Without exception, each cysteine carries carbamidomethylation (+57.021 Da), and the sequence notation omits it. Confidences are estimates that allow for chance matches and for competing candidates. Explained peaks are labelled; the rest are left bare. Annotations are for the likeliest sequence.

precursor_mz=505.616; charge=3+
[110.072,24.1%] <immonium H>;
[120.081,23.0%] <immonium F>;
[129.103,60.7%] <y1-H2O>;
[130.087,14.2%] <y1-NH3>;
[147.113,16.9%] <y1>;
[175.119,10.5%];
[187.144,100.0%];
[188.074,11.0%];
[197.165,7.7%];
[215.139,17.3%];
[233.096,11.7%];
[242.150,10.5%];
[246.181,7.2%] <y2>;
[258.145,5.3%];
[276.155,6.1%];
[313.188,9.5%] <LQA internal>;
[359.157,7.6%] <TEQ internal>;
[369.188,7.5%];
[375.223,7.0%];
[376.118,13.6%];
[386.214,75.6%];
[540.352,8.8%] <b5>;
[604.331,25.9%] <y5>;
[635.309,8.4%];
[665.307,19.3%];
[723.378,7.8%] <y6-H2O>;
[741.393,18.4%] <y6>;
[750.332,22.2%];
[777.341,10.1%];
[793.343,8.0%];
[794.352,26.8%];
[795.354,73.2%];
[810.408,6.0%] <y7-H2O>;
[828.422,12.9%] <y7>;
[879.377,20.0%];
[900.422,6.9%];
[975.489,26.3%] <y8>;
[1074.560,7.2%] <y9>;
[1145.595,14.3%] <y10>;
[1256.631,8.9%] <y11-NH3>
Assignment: KLQAVFSHTEQVK, probability 0.99
Elemental formula: C68H111N19O20
Monoisotopic mass: 1513.8253 Da
Intensity explained: 39%
Backbone bonds with an ion: 8 of 12
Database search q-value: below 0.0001
Order taken from the database: K1-Q3, T9-Q11
Probable co-eluting peptide: MEDMEVEK (2+, m/z 505.71): 276.155 is y2, 375.223 is y3, 376.118 is b3, 635.309 is y5, 750.332 is y6, 879.377 is y7

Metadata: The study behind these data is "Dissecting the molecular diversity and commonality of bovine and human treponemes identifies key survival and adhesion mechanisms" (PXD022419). The protease here was trypsin. Data were collected on Q Exactive.